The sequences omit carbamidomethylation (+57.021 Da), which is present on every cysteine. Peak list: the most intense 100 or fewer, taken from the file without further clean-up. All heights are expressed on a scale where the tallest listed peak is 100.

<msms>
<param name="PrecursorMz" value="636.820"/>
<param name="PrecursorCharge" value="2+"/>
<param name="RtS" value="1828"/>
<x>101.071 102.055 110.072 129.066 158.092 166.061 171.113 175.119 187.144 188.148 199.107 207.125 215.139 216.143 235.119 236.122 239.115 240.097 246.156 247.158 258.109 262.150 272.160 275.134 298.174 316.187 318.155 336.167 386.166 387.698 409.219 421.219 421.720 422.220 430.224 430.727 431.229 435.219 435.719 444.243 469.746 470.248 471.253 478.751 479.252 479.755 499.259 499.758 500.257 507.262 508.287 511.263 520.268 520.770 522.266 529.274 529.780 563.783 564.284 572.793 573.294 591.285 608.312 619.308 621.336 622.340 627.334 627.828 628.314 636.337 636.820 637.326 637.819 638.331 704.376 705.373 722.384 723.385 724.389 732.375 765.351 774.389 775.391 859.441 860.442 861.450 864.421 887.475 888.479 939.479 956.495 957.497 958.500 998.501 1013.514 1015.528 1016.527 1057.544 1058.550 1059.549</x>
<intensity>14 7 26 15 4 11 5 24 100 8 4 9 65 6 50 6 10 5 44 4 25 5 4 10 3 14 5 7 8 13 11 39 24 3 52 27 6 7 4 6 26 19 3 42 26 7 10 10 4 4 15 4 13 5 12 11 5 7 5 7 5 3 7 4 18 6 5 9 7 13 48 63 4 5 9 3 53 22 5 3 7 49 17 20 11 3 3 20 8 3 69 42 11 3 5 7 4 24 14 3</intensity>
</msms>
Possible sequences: {"GAEQLHEVFSR": "confident"}
Modified residues: none
Formula: C55H85N17O18
Calculated mass: 1271.6258 Da
Share of listed intensity explained: 30%
Bonds covered: 9 of 10
Taxon: Frankia alni
Precursor neutral mass: 1271.625 Da
Stretches of unproven order: H6-E7
Peaks accounted for: 101.071 a2 | 102.055 immonium E | 110.072 immonium H | 129.066 b2 | 158.092 y1-NH3 | 175.119 y1 | 240.097 b3-H2O | 258.109 b3 | 262.150 y2 | 386.166 b4 | 387.698 y6 2+ | 409.219 y3 | 444.243 y7 2+ | 499.758 y8-NH3 2+ | 500.257 y8-NH3 2+ iso1 | 508.287 y4 | 563.783 y9-H2O 2+ | 564.284 y9-H2O 2+ iso1 | 572.793 y9 2+ | 573.294 y9 2+ iso1 | 608.312 y10 2+ | 628.314 p-NH3 2+ | 636.820 p 2+ | 637.326 p 2+ iso1 | 765.351 b7 | 774.389 y6 | 775.391 y6 iso1 | 864.421 b8 | 887.475 y7 | 888.479 y7 iso1 | 998.501 y8-NH3 | 1015.528 y8 | 1016.527 y8 iso1
Another precursor seems to contribute: TITPHTVFEAR (2+), giving 215.139 b2 | 246.156 y2 | 316.187 b3 | 522.266 y4 | 621.336 y5 | 722.384 y6 | 859.441 y7 | 956.495 y8 | 1057.544 y9

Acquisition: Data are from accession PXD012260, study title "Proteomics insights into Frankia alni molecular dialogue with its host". Sampled organism(s): Frankia alni ACN14a. Sample details: strain: ACN14a. The protease here was trypsin. Which instrument? Q Exactive.